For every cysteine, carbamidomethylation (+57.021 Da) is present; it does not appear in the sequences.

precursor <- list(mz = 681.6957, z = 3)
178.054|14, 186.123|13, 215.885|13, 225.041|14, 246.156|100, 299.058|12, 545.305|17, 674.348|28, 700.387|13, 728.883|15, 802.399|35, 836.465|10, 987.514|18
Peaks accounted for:
246.156: y2
545.305: y5
674.348: y6
802.399: y7
987.514: y9
728.883: y14++
700.387: b6
186.123: int(GK)
Best hit: KEDTIIIDGAGKQEAIDAR (confidence 90%)
Formula: C86H147N25O32 | Monoisotopic mass: 2042.0644 Da | Protein match: Chaperonin GroEL (groEL, A0A1R1JRB9) | Protein positions: 327-345 | Measured neutral mass: 2042.065 Da | Residues whose order the peaks leave open: K1-I5, I7-A10, G11-K12, A15-D17, A18-R19

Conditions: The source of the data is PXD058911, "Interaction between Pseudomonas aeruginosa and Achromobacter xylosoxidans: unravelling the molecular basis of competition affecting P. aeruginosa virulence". The study covers Pseudomonas aeruginosa and Achromobacter xylosoxidans. The protein sample was treated with trypsin for digestion. Measurements were performed with Q Exactive HF as the instrument.